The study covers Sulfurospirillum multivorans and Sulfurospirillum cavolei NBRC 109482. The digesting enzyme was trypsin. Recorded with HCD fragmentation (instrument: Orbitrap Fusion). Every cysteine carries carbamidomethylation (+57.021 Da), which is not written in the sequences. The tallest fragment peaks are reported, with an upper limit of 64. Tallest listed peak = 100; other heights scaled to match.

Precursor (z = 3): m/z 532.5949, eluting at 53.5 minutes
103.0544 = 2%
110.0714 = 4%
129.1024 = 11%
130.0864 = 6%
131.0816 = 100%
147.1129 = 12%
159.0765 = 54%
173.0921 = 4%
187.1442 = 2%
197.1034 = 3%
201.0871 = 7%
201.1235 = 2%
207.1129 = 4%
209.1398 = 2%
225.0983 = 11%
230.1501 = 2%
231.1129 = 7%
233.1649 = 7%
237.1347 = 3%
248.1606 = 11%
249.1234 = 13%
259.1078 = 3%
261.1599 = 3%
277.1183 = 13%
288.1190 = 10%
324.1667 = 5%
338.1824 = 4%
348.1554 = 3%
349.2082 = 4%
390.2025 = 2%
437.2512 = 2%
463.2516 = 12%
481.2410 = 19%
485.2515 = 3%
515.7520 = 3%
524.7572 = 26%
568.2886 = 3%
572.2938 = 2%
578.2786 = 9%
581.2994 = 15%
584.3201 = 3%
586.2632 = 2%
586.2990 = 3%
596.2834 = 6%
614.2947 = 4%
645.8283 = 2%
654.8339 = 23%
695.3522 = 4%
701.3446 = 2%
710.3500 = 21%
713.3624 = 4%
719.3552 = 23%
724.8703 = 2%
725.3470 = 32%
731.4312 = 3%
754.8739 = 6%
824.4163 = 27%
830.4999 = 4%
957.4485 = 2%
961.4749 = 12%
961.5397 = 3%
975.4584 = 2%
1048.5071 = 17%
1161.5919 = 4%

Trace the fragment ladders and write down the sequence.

In neutral form, the 3+ precursor at m/z 532.5949 has a mass of 1594.763 Da.

Stepping through the y ions from the C-terminus, beginning from water plus a proton (19.018):
y1 147.1129: +128.0951 = K
y2 248.1606: +101.0477 = T
y3 349.2082: +101.0476 = T
y4 463.2516: +114.0434 = N
y5 578.2786: +115.0270 = D
y6 725.3470: +147.0684 = F
y7 824.4163: +99.0693 = V
y8 961.4749: +137.0586 = H
y9 1048.5071: +87.0322 = S
y10 1161.5919: +113.0848 = L/I
Beyond the last y ion, up to the whole peptide (MH+): 434.18 = unidentified residues

In the b series, reading runs from the N-terminus and begins at a proton (1.007):
b2 159.0765: +158.0692 = possibly A + S, or G + T (order not shown)
b3 288.1190: +129.0425 = E

Joining the ladders at b 288.1190 and y 1161.5919: 147.07 = F

That gives (158.0692 Da)EFLSHVFDNTTK; these steps do not settle the rest. Read L as L or I.

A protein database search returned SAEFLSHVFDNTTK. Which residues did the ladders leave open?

158.0692: SA, 158.069 by calculation
Its calculated mass is 1594.763 Da, and the precursor gives 1594.763.

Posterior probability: 0.99
Peak labels: y1 147.11; y2 248.16; y3 349.21; y4 463.25; y5 578.28; y6 725.35; y7 824.42; y8 961.47; y8++ 481.24; y9 1048.51; y9++ 524.76; y10 1161.59; y10++ 581.30; y11++ 654.83; y12++ 719.36; y13++ 754.87; b2 159.08; b3 288.12; y1-H2O 129.10; y1-NH3 130.09; y2-H2O 230.15; y9-H2O++ 515.75; y10-H2O++ 572.29; y11-H2O++ 645.83; y12-H2O++ 710.35; a2 131.08; int AE-CO 173.09; int SH-CO 197.10; int AE 201.09; int LS 201.12; int HV-CO 209.14; int SH 225.10; int FL-CO 233.16; int HV 237.13; int EF-CO 249.12; int EF-H2O 259.11; int FL 261.16; int EF 277.12; int SHV 324.17; int LSH 338.18; int AEF 348.16; int EFL 390.20; int LSHV 437.25; int FLSH 485.25; imm. H 110.07